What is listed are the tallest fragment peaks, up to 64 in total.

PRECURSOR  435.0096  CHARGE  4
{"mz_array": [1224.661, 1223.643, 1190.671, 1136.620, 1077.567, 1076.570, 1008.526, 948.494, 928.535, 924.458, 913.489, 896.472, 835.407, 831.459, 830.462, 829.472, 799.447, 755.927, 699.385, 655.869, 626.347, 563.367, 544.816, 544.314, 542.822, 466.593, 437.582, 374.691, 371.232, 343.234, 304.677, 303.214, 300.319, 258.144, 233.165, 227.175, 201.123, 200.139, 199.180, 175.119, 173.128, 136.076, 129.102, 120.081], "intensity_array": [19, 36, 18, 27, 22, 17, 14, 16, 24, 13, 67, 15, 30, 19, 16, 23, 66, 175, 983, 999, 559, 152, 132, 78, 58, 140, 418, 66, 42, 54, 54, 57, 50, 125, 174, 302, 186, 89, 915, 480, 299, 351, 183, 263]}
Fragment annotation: y1 +R at 175.119, y2 +K at 303.214, y4 +IF at 563.367, y6 +HE at 829.472, y7 +V at 928.535, y8^2 +R at 542.822, y10^2 +PE at 655.869, y10^3 at 437.582, y11^2 +S at 699.385, y11^3 at 466.593, y12^2 +L at 755.927, b2 +IL at 227.175, a2 at 199.180, internal LS-CO at 173.128, internal LS at 201.123, immonium F at 120.081
Possible identities:
- ILLSPERVHEIFKR, 99%
Calculated monoisotopic mass: 1736.0097 Da
Precursor error: -0.2 ppm
Matched intensity: 70%
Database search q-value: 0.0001
Taxon: Mus musculus
Observed mass: 1736.009 Da
Residues whose order the peaks leave open: P5-E6, H9-E10, I11-F12

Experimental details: Organism(s): Mus musculus. Experimental condition: material: nuclear extract; extract: GFP-trap immunoprecipitate. Digested with trypsin. Acquired on Q Exactive HF-X with HCD.